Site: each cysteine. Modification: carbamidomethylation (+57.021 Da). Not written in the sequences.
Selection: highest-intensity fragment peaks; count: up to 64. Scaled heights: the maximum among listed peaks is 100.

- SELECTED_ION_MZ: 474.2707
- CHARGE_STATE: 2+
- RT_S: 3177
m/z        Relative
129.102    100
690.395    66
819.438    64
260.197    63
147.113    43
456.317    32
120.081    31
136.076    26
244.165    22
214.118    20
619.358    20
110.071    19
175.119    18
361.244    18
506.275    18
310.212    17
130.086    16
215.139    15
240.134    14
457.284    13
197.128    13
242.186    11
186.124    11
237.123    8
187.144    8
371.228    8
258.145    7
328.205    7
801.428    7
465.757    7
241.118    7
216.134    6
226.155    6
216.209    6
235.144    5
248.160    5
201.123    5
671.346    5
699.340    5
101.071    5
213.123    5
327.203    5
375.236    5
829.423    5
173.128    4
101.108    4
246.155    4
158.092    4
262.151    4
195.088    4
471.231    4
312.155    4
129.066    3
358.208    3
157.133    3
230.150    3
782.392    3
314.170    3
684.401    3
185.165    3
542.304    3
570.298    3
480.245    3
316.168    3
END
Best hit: KEALMLSR - weak; or KEALMISR - weak
Leucine and isoleucine cannot be told apart here.
Observed mass: 946.527 Da
Assigned peaks, taking the likeliest candidate:
- a1, 101.108
- y1-NH3, 158.092
- y1, 175.119
- b4-NH3++, 213.123
- a2, 230.150
- b2-H2O, 240.134
- b2-NH3, 241.118
- b2, 258.145
- y2, 262.151
- b3-NH3, 312.155
- int EAL, 314.170
- int ALM, 316.168
- y3-NH3, 358.208
- y3, 375.236
- precursor-NH3++, 465.757
- y4, 506.275
- y5, 619.358
- y6, 690.395
- y7-H2O, 801.428
- y7, 819.438

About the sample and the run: Conditions of this sample: organism: microbial mat metagenome (Epsilon- and Gammaproteobacteria); material: filamentous microbial biofilm; setting: shallow-water marine gas vent, about 3 m depth; extract: total protein, Laemmli buffer and urea, in-gel trypsin digest; method: label-free nanoLC-MS/MS, C18, Q Exactive HF, data-dependent acquisition. Digestion protease: trypsin.